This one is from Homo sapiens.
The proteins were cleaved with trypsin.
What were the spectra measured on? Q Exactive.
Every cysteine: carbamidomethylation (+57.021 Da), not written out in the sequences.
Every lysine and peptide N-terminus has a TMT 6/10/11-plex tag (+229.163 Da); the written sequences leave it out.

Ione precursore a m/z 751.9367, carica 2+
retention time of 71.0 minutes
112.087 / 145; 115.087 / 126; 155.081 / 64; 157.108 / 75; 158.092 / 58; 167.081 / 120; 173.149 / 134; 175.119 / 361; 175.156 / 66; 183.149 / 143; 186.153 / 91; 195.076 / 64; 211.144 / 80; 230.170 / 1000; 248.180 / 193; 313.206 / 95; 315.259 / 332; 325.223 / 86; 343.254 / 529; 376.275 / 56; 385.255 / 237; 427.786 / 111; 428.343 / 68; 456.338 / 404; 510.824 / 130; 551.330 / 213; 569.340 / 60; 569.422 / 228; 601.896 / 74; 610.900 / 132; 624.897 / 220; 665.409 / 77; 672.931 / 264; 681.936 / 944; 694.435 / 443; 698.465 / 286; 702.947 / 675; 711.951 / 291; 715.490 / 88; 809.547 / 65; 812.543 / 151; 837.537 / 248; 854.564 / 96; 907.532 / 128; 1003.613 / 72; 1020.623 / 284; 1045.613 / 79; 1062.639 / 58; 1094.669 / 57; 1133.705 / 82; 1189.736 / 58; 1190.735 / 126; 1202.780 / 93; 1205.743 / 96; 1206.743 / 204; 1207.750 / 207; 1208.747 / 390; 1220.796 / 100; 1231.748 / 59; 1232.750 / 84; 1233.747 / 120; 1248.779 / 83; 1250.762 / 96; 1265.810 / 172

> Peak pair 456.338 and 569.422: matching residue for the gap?
They sit 113.084 apart, and that matches leucine or isoleucine (L/I) (residue mass 113.084).

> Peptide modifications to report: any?
Yep: phosphorylation on S7.

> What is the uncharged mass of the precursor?
1501.859 Da, which is the difference m/z − 1.00728 multiplied by 2.

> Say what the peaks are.
ion	m/z
y1	175.119
y3	385.255
b1	343.254
b2	456.338
b3	569.422
b4	698.465
b5	854.564
b5(2+)	427.786
y1-H2O	157.108
y1-NH3	158.092
y5-H3PO4	551.330
y9-H3PO4	1062.639
b5-NH3	837.537
b7-H3PO4(2+)	510.824
a1	315.259
a2	428.343
precursor-H3PO4(2+)	702.947
R-NH3 immonium	112.087
tag ion	230.170

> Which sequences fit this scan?
LLLERPS[+79.9663]PIR
Match probability: 99%